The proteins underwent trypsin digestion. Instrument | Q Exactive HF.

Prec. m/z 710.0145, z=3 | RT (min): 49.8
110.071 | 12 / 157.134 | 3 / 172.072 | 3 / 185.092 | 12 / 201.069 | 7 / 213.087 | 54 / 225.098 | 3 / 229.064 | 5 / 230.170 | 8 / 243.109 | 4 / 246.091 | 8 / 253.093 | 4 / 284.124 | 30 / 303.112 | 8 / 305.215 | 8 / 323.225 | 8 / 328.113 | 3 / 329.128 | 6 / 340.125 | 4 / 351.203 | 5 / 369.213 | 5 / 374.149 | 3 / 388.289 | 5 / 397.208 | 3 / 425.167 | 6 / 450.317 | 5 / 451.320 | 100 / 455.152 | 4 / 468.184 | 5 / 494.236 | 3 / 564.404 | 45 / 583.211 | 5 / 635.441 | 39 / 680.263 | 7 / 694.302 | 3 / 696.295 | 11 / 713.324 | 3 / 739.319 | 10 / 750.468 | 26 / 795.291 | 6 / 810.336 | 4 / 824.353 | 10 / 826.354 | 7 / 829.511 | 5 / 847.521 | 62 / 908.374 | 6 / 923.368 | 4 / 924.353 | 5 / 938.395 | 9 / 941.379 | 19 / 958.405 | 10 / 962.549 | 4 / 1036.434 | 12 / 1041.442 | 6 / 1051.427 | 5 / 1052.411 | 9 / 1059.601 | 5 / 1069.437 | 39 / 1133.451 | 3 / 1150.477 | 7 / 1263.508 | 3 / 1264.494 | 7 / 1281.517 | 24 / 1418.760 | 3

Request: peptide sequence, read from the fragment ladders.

In neutral form, the 3+ precursor at m/z 710.0145 has a mass of 2127.022 Da.

y ions: C-terminus first, starting mass water plus a proton (19.018):
y1 451.320: +432.302 = K(+304.21)
y2 564.404: +113.084 = L/I
y3 635.441: +71.037 = A
y4 750.468: +115.027 = D
y5 847.521: +97.053 = P
y6 962.549: +115.028 = D
y7 1059.601: +97.052 = P
Between the last y ion and the whole peptide (MH+): 1068.43 = unidentified residues

From the N-terminus, the b series, with one proton (1.007) as its origin:
b2 246.091: +245.084 = maybe M + N; order not shown
b3 303.112: +57.021 = G
b4 374.149: +71.037 = A
b 739.319: +365.170 = unidentified residues
b 826.354: +87.035 = S
b 941.379: +115.025 = D
b 1069.437: +128.058 = Q
b 1281.517: +212.080 = maybe D + P; order not shown

Together the steps give <245.084>GA<365.170>SDQPDPDALK(+304.21), with each open stretch written as its mass. Leu and Ile weigh the same, so both are written L.

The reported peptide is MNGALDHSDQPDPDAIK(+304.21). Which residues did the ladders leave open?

245.084 Da is MN, whose residues add up to 245.083.
365.170 Da is LDH, whose residues add up to 365.170.
Calculated mass 2127.023 Da; observed 2127.022 Da.

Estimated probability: 0.99
What each peak is:
110.071  immonium H
172.072  int(NG)
185.092  int(PD-28)
213.087  int(PD)
225.098  int(HS)
229.064  b2-17
243.109  int(NGA)
246.091  b2
253.093  int(DH)
284.124  int(PDA)
303.112  b3
305.215  cleaved tag
328.113  int(DPD)
340.125  int(DHS)
374.149  b4
397.208  int(PDAI)
425.167  int(PDPD)
451.320  y1
455.152  int(DHSD)
468.184  int(HSDQ)
564.404  y2
635.441  y3
739.319  b7
750.468  y4
826.354  b8
829.511  y5-18
847.521  y5
923.368  b9-18
924.353  b9-17
941.379  b9
962.549  y6
1041.442  a10
1051.427  b10-18
1052.411  b10-17
1059.601  y7
1069.437  b10
1263.508  b12-18
1264.494  b12-17
1281.517  b12